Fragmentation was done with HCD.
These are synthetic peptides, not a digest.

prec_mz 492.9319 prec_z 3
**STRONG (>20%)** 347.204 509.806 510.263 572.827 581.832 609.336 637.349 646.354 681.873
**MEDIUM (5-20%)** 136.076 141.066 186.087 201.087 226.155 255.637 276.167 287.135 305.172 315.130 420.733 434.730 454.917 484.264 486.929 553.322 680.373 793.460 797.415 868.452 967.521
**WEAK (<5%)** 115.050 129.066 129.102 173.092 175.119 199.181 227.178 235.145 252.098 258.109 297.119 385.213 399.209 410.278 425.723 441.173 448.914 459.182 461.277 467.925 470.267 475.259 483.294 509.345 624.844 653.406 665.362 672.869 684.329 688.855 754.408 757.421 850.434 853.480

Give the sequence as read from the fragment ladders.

The uncharged mass of the precursor at m/z 492.9319 (3+) is 1475.774 Da.

The y series is read from the C-terminus and starts from water plus a proton (19.018):
y1 175.119: +156.101 = R
y2 276.167: +101.048 = T
y3 347.204: +71.037 = A
y4 510.263: +163.059 = Y
y5 609.336: +99.073 = V
y6 680.373: +71.037 = A
y7 793.460: +113.087 = L/I
Step from the last y ion to MH+: 683.32 = unidentified residues

Take a proton (1.007) as the start and read the b series from the N-terminus:
b? 115.050: +114.043 = possibly N, or G + G
b? 186.087: +71.037 = A
b? 315.130: +129.043 = E
b? 459.182: +144.052 = a gap, perhaps G + S
b? 684.329: +225.147 = a gap, perhaps K + P
b? 797.415: +113.086 = L/I
b? 868.452: +71.037 = A
b? 967.521: +99.069 = V

Combined: [gap 114.043]AE[gap 144.052][gap 225.147]LAVYATR. These steps give only the mass of each gap. L is written for L/I.

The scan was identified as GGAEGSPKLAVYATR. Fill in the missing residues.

- GG: calculated 114.043, observed 114.043
- GS: calculated 144.053, observed 144.052
- PK: calculated 225.148, observed 225.147
Calculated mass 1475.773 Da; observed 1475.774 Da.

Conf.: high, 99%
Fragment ions: 115.050: b2 | 129.066: int. GA | 136.076: Y immonium | 173.092: int. AT | 175.119: y1 | 186.087: b3 | 201.087: int. AE | 226.155: int. PK | 255.637: y4²⁺ | 258.109: int. GAE | 276.167: y2 | 287.135: a4 | 297.119: b4-H2O | 305.172: y5²⁺ | 315.130: b4 | 347.204: y3 | 399.209: b9²⁺ | 410.278: int. PKLA | 425.723: b10-H2O²⁺ | 434.730: b10²⁺ | 441.173: b6-H2O | 454.917: y13³⁺ | 459.182: b6 | 461.277: y8²⁺ | 475.259: b11-H2O²⁺ | 484.264: b11²⁺ | 486.929: precursor-H2O³⁺ | 509.345: int. PKLAV | 509.806: y9²⁺ | 510.263: y4 | 553.322: y10²⁺ | 572.827: y11-H2O²⁺ | 581.832: y11²⁺ | 609.336: y5 | 637.349: y12-H2O²⁺ | 646.354: y12²⁺ | 672.869: y13-H2O²⁺ | 680.373: y6 | 681.873: y13²⁺ | 684.329: b8 | 793.460: y7 | 797.415: b9 | 850.434: b10-H2O | 868.452: b10 | 967.521: b11